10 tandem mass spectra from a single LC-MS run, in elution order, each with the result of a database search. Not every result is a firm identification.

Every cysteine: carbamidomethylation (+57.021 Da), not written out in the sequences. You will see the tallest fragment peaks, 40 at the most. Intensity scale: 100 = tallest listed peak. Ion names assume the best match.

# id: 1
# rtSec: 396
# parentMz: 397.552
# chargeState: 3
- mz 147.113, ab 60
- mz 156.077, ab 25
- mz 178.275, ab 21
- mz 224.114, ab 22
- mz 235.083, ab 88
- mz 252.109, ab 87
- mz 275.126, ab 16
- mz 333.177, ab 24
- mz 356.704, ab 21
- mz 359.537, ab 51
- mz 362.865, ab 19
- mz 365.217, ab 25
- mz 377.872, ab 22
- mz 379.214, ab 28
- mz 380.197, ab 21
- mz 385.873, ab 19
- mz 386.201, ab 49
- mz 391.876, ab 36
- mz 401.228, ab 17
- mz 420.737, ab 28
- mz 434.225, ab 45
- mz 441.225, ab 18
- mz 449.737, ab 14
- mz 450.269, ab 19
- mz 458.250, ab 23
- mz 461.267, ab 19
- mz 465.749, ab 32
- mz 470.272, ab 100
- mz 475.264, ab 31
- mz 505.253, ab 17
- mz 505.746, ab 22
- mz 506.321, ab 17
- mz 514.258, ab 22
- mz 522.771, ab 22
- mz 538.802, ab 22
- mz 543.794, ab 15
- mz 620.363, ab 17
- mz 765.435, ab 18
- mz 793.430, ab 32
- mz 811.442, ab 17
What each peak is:
ion	m/z
y1+	147.113
a2+	224.114
b2-NH3+	235.083
b2+	252.109
y3+	333.177
y9+++	359.537
b6++	379.214
precursor-NH3+++	391.876
y7++	420.737
y4+	434.225
b8-NH3++	449.737
b8++	458.250
y8-H2O++	461.267
y8++	470.272
HVRI internal	506.321
b9-NH3++	514.258
b9++	522.771
y9++	538.802
b5+	620.363
Candidate sequences:
#1 NHVRIHTGEK (90%)

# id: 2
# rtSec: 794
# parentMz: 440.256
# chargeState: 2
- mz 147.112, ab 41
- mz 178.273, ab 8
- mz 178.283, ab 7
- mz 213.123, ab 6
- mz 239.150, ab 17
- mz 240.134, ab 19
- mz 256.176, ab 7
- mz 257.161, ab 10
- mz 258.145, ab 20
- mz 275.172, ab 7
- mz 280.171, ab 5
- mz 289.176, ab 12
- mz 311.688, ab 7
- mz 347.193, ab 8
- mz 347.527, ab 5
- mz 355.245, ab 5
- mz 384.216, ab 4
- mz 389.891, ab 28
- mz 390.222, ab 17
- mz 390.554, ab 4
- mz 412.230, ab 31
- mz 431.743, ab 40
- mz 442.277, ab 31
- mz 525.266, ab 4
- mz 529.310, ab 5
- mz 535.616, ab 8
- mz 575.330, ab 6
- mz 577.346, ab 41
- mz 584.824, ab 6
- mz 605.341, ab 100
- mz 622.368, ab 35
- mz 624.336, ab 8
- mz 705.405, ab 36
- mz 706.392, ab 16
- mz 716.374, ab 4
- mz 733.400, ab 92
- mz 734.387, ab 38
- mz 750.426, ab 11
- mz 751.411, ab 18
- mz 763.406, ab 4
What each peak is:
ion	m/z
y1+	147.112
b2-NH3+	239.150
b2+	256.176
y2-H2O+	257.161
y2-NH3+	258.145
y2+	275.172
b3+	355.245
precursor-NH3++	431.743
b4+	442.277
y4+	525.266
a5+	577.346
b5+	605.341
y5+	624.336
a6+	705.405
b6-NH3+	716.374
b6+	733.400
y6-NH3+	763.406
Candidate sequences:
#1 VRVSYQK (75%)
#2 anything else (25%)

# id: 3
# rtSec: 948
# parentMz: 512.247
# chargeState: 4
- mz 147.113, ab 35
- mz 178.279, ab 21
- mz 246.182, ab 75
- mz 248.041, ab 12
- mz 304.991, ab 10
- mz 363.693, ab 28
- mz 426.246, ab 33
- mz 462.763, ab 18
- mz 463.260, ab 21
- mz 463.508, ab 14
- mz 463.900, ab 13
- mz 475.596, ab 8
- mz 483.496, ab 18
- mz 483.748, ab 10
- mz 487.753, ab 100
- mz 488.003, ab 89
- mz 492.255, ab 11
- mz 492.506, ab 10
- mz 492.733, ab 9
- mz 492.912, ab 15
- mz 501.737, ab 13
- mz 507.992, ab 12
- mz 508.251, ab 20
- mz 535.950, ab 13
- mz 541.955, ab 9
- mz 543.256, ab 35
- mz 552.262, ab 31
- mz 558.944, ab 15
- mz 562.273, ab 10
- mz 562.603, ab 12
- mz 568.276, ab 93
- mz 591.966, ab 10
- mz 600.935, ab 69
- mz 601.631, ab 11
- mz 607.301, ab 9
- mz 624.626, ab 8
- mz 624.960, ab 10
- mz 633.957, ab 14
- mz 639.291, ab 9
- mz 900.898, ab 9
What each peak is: no assignments
Candidate sequences: unidentified

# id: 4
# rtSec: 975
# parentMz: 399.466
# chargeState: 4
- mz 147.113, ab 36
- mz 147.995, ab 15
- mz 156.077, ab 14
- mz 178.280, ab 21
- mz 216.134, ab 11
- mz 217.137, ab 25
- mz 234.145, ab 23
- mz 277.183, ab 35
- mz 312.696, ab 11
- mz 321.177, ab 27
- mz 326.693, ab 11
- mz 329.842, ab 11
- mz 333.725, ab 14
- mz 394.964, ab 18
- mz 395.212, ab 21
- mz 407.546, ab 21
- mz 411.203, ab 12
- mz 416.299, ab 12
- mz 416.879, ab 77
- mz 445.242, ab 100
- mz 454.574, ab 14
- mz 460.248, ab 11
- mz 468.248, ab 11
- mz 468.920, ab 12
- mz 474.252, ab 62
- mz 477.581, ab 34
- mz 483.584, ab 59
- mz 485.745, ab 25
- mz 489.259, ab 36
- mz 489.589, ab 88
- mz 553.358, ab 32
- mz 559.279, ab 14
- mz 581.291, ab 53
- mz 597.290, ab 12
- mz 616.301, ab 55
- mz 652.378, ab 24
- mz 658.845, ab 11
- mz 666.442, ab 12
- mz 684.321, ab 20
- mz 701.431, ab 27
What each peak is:
ion	m/z
y1+	147.113
y2-H2O+	216.134
y2+	234.145
b8+++	329.842
precursor-H2O++++	394.964
precursor-NH3++++	395.212
b10+++	416.879
b11+++	454.574
b12+++	483.584
b8-NH3++	485.745
b9-NH3++	559.279
b10-NH3++	616.301
Candidate sequences:
#1 ERRQSSSRFNLSK (35%)
#2 anything else (65%)

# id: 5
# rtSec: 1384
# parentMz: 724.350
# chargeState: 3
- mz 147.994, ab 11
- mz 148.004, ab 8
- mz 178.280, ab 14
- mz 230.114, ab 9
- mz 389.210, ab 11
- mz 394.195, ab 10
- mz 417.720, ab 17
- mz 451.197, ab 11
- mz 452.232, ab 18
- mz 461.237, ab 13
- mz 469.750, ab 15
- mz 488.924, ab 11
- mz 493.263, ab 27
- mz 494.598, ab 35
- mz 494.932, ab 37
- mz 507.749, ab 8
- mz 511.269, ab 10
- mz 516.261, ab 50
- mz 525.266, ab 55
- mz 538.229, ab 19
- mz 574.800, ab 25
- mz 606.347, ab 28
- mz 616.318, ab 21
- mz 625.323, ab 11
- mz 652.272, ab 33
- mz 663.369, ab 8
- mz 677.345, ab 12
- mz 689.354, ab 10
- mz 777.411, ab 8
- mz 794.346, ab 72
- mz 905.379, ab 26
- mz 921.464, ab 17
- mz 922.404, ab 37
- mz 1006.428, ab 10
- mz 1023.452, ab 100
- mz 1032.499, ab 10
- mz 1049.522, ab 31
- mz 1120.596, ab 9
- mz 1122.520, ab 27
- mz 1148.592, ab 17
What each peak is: no assignments
Candidate sequences: no peptide assigned

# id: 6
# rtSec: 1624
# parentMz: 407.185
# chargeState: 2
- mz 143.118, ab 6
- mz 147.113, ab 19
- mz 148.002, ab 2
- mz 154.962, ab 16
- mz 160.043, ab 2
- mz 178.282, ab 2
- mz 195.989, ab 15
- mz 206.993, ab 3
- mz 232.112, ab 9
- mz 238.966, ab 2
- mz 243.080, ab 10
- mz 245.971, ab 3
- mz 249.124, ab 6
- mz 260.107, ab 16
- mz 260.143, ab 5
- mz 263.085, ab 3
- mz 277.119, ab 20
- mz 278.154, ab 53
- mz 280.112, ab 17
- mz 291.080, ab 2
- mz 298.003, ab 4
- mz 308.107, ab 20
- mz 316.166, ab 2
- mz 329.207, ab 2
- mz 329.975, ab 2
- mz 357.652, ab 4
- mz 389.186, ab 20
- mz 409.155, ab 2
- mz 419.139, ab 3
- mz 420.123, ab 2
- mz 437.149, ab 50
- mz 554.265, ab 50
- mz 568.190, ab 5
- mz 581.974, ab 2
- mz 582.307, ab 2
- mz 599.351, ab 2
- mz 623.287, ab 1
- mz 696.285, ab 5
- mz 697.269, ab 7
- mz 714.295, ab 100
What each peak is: no assignments
Candidate sequences: no peptide assigned

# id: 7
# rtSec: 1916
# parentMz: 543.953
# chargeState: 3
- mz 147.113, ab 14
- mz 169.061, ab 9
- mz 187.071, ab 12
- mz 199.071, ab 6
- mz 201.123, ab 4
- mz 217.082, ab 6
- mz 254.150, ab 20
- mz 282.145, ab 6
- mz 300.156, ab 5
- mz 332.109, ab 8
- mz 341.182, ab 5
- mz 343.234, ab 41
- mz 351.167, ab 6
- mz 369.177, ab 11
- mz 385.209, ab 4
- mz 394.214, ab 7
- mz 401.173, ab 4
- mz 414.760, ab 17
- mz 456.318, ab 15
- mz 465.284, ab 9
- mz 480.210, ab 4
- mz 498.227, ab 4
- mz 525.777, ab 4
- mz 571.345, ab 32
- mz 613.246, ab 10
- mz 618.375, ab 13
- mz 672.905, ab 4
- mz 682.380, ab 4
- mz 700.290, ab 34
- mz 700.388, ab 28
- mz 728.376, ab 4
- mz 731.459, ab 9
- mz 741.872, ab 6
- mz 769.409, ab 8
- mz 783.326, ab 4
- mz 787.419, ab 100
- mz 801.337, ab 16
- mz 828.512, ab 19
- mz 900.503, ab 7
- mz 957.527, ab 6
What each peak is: no assignments
Candidate sequences: not identified
Several fragments fit a peptide of similar m/z: EGISEDLPVK (2+), giving y1+ 147.113, b2+ 187.071, b3+ 300.156, y3+ 343.234, y4+ 456.318, y5+ 571.345, y6+ 700.388, y7+ 787.419, y8+ 900.503, y9+ 957.527

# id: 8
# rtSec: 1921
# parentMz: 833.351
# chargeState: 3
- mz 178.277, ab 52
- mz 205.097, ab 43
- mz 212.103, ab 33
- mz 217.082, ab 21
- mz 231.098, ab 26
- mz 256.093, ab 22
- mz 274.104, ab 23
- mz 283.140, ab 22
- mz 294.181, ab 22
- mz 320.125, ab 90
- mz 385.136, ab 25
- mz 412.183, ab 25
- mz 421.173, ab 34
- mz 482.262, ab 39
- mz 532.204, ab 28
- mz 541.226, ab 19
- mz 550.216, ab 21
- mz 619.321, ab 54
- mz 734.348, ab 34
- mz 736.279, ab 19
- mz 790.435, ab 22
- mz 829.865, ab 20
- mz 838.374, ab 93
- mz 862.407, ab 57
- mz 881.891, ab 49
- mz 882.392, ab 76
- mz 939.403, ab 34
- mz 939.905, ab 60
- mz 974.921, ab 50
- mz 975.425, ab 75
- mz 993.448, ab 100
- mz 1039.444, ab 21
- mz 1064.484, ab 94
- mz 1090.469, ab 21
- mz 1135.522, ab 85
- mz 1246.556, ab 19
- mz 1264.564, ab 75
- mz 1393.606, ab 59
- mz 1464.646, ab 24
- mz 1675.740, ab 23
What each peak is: no assignments
Candidate sequences: no reliable match

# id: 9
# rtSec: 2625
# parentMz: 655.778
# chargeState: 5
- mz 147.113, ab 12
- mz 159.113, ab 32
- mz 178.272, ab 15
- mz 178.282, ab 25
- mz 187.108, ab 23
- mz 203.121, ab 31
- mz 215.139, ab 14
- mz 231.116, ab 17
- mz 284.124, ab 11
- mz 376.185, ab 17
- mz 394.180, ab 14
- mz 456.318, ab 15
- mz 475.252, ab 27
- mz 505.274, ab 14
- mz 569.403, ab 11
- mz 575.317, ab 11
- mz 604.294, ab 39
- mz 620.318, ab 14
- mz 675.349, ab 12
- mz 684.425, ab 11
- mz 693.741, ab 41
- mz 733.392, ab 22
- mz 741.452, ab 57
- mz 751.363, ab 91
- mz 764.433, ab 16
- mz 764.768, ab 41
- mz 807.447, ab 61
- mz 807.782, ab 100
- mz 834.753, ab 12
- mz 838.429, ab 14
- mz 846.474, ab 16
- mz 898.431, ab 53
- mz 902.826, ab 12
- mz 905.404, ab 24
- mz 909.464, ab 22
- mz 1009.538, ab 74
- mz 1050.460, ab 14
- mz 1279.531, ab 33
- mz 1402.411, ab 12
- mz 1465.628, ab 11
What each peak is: no assignments
Candidate sequences: no peptide assigned

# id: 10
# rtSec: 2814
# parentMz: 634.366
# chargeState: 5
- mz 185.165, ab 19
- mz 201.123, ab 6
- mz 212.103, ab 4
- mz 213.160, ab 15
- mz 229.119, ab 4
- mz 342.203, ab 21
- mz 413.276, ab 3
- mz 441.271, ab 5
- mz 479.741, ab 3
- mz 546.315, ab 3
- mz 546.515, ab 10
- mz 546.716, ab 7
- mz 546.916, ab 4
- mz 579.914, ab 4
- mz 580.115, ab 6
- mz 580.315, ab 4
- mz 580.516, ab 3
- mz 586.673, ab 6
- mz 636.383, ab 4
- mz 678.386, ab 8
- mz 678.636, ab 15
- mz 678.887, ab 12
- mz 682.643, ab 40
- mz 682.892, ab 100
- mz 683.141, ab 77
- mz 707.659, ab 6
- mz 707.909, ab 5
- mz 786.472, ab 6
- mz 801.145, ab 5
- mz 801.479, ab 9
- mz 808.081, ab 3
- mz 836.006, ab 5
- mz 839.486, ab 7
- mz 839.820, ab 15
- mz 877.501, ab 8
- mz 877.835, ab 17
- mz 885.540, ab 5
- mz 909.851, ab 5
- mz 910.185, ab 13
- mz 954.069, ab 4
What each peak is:
ion	m/z
a2+	185.165
GGP internal	212.103
b2+	213.160
b3+	342.203
a4+	413.276
b4+	441.271
y18+++	636.383
y15++	786.472
y24+++	801.145
y24+++ M+1	801.479
y16++	836.006
y25+++	839.486
y25+++ M+1	839.820
y26+++	877.501
y26+++ M+1	877.835
y17++	885.540
y27+++	909.851
y27+++ M+1	910.185
y18++	954.069
Candidate sequences:
#1 LVEVPNDGGPLGIHVVPFSARGGRTLGLLVK (90%)

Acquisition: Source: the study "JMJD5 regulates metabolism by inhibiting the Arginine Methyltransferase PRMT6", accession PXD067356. The study's record names Homo sapiens and Mus musculus. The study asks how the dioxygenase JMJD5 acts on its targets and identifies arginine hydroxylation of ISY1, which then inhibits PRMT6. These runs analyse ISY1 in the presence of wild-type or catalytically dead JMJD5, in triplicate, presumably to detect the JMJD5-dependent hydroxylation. Recorded for this sample: genotype: JMJD5 wild type. enzyme=trypsin. The instrument was Orbitrap Fusion Lumos, and the fragmentation method was HCD.